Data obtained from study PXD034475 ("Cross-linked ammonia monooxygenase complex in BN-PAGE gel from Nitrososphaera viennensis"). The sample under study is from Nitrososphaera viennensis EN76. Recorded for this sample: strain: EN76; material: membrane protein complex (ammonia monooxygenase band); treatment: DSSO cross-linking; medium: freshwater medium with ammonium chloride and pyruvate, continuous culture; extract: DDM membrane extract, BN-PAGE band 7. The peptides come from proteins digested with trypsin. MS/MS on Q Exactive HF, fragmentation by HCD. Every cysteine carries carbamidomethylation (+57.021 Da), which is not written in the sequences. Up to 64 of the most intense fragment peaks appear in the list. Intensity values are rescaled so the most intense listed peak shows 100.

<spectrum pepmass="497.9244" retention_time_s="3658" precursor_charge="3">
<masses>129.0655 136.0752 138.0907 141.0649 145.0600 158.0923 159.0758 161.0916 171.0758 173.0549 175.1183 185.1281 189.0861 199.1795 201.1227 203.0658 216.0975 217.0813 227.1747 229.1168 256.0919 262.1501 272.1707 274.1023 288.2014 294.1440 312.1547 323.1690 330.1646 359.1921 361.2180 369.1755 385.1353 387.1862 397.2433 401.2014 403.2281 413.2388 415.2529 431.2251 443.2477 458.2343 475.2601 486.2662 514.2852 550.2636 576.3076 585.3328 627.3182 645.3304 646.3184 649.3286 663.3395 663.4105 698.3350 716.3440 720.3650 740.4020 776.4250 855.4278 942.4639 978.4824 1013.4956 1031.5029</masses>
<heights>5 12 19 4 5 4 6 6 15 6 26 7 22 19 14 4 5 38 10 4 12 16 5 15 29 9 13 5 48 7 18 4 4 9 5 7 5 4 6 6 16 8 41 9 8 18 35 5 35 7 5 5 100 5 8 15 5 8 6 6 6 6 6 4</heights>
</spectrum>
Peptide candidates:
1. TDLIASDISTNVSR | 99%
Mods: none; Calculated monoisotopic mass: 1490.7577 Da; Intensity explained: 69%; Cleavages seen: 11 of 13; Protein: Uncharacterized protein (NVIE_016740, A0A060HS03); Residues: 810-823; Taxon: Nitrososphaera viennensis; Peptide ends: one end was not made by the enzyme
Peak assignments:
  663.3395 y6+
  330.1646 b3+
  475.2601 y4+
  217.0813 b2+
  576.3076 y5+
  175.1183 y1+
  189.0861 a2+
  199.1795 internal LI-CO
  361.2180 y3+
  262.1501 y2+
  443.2477 b4+
  274.1023 internal ASD
  716.3440 b7+
  201.1227 internal IS
  312.1547 b3-H2O+
  256.0919 internal ASD-H2O
  227.1747 internal LI
  387.1862 internal IASD
  698.3350 b7-H2O+
  514.2852 b5+
  458.2343 y4-NH3+
  185.1281 internal IA
  645.3304 y6-H2O+
  978.4824 y9+
  159.0758 internal AS
  776.4250 y7+
  415.2529 a4+
  216.0975 internal TN
  646.3184 y6-NH3+
  323.1690 y6-H2O++
  158.0923 y1-NH3+
  203.0658 internal SD
  229.1168 internal DL
  141.0649 internal AS-H2O
  1031.5029 y10-H2O+
  413.2388 internal DLIA